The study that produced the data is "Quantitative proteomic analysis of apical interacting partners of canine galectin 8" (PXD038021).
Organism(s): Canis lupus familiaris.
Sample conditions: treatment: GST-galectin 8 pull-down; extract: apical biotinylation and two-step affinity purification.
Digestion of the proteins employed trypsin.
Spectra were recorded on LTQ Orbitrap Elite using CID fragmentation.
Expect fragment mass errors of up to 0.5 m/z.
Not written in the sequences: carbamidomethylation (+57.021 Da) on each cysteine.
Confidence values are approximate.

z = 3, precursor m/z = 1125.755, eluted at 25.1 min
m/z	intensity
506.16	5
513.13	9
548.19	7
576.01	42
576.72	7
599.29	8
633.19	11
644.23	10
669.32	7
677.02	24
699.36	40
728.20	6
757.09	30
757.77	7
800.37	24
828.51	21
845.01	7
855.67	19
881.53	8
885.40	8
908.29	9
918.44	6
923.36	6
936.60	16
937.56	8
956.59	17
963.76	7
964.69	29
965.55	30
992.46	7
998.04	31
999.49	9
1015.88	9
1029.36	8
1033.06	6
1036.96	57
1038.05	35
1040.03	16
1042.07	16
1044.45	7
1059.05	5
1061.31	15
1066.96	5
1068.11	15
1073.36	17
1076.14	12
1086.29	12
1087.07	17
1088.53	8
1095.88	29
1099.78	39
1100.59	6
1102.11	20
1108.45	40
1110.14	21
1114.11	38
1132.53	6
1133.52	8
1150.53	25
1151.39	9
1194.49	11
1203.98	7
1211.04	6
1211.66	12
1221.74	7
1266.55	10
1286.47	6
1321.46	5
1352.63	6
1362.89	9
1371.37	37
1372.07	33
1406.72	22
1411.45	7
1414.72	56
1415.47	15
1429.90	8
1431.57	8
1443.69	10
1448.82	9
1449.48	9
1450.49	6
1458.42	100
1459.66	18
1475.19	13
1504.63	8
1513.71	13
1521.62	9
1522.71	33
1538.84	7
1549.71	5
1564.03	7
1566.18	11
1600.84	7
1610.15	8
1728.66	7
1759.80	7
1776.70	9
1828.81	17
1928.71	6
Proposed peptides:
- TGSSQSSCCGQYGSGGSQSCSN[Deamidated]GQHEYGSCGR	0.95
Modified residues: deamidation on N22; Calculated monoisotopic mass: 3374.2313 Da; Share of listed intensity explained: 39%; Source protein: Filaggrin-2 (FLG2, Q5D862); Protein positions: 372-403; Taxon: Homo sapiens; Measured neutral mass: 3374.243 Da
Explained peaks:
ion	m/z
b6	548.19
y10 2+	576.01
y12 2+	677.02
y6	699.36
y13 2+	757.09
y14 2+	800.37
y7	828.51
y16 2+	908.29
y17 2+	936.60
y8	965.55
y19-H2O 2+	999.49
y20 2+	1036.96
y30 3+	1073.36
y10-H2O	1132.53
y10	1150.53
y10 isotope	1151.39
y23 2+	1211.04
b12-NH3	1286.47
y12	1352.63
y25 2+	1371.37
y26 2+	1414.72
y27 2+	1458.42
b15	1504.63
b18-NH3	1759.80
b18	1776.70
y18	1928.71